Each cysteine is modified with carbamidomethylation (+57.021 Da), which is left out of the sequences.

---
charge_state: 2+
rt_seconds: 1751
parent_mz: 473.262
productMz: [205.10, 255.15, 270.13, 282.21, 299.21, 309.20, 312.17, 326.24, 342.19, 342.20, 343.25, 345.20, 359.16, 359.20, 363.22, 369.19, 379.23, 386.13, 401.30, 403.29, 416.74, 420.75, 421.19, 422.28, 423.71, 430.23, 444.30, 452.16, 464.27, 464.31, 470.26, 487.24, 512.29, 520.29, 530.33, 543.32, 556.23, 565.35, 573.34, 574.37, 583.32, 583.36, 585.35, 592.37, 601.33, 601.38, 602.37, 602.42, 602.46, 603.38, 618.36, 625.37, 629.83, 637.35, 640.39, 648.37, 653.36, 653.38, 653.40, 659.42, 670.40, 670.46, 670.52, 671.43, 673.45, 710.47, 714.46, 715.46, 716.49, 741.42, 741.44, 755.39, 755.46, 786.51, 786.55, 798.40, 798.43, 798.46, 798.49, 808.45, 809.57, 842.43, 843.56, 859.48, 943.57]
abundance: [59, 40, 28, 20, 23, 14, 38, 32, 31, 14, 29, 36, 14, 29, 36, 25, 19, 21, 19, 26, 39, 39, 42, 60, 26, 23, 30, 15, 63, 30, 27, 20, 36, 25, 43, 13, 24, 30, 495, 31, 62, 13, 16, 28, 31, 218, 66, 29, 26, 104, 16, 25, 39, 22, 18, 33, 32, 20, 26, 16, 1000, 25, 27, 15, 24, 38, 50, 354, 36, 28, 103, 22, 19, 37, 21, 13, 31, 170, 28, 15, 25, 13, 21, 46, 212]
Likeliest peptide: FGAPTLSPR 99%
Mods: none | Chemical formula: C43H68N12O12 | Monoisotopic mass: 944.5080 Da | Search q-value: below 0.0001 | Precursor neutral mass: 944.509 Da | Order taken from the database: T5-L6, S7-R9
Ions assigned:
b2	205.10
y2-17	255.15
y3	359.20
y5	573.34
y6-17	653.36
y6	670.40
y7	741.42
y8	798.46

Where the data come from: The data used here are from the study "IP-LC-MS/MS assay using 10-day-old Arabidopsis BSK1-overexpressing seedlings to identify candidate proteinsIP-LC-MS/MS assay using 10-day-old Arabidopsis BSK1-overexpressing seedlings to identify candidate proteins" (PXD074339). Source species: Arabidopsis thaliana. Recorded for this sample: material: seedlings; time: 10 days; extract: anti-GFP immunoprecipitation. Protein digestion was performed with trypsin. Instrument: timsTOF Pro (fragmentation by CID).